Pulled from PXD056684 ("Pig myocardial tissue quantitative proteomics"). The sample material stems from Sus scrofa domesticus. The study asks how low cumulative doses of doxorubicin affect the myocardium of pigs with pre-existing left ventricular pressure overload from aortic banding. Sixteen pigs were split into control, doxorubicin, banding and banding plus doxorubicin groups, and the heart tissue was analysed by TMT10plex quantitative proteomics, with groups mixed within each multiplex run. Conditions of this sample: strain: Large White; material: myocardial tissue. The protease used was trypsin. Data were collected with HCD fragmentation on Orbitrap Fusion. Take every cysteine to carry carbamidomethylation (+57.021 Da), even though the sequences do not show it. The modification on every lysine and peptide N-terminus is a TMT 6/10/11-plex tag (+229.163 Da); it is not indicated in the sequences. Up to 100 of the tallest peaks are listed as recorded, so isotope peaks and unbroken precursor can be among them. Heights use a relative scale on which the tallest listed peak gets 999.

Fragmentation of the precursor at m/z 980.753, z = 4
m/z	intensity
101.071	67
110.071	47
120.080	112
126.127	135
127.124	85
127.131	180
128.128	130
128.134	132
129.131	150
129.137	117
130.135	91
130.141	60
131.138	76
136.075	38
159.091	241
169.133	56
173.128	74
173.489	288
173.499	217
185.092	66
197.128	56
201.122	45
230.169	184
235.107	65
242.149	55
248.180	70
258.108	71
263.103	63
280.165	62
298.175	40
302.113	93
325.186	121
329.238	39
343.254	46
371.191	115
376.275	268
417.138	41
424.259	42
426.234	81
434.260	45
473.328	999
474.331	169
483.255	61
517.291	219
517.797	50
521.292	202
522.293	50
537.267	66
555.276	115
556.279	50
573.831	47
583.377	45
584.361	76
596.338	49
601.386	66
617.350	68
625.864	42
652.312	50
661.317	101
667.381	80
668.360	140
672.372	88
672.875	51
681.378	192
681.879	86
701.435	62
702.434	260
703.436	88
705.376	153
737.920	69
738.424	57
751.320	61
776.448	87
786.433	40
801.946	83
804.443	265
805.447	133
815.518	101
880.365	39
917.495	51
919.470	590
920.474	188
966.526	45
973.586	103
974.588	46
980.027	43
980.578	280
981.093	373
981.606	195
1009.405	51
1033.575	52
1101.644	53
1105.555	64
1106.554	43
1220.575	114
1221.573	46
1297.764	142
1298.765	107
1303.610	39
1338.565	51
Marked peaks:
y1: 376.28
y2: 473.33
y3: 601.39
y4: 702.43
y5: 815.52
y7: 973.59
y8: 1101.64
y10: 1297.76
b2: 434.26
b3: 521.29
b5: 705.38
b6: 804.44
b7: 919.47
b8: 1105.56
b9: 1220.58
y3-H2O: 583.38
y3-NH3: 584.36
b6-H2O: 786.43
b10-H2O: 1303.61
a6: 776.45
int. PV-CO: 169.13
int. TV-CO: 173.13
int. SP: 185.09
int. PV: 197.13
int. TV: 201.12
int. FS: 235.11
int. IQ: 242.15
int. QE: 258.11
int. DF: 263.10
int. PSI-H2O: 280.17
int. PSI: 298.18
int. DW: 302.11
int. PVQ: 325.19
int. IQE: 371.19
int. DWD: 417.14
int. PSIQ: 426.23
int. PVQSA: 483.26
int. PSIQE: 555.28
int. PVQSAI: 596.34
int. PSIQEL: 668.36
immonium Q: 101.07
immonium F: 120.08
immonium W: 159.09
whole tag: 230.17
reporter: 126.13
reporter: 127.12
reporter: 127.13
reporter: 128.13
reporter: 128.13
reporter: 129.13
reporter: 129.14
reporter: 130.14
reporter: 130.14
reporter: 131.14
y2 M+1: 474.33
b3 M+1: 522.29
int. PSIQE M+1: 556.28
y4 M+1: 703.44
b6 M+1: 805.45
b7 M+1: 920.47
y7 M+1: 974.59
b8 M+1: 1106.55
b9 M+1: 1221.57
y10 M+1: 1298.77
Sequence: GFSPSVDWDTVDFDSAPSIQELPVQSAITQPK
Assignment confidence: 90%
Other possibilities: n/a
Formula: C171[13C]8H273N39[15N]2O57 | Theoretical neutral mass: 3918.9933 Da | Share of listed intensity explained: 70% | Bonds covered: 15 of 31 | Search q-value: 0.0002 | Protein: Sulfite oxidase, mitochondrial (SUOX, A0A8D1Z3D4) | Position in protein: 402-433 | Organism: Sus scrofa | Neutral mass: 3918.983 Da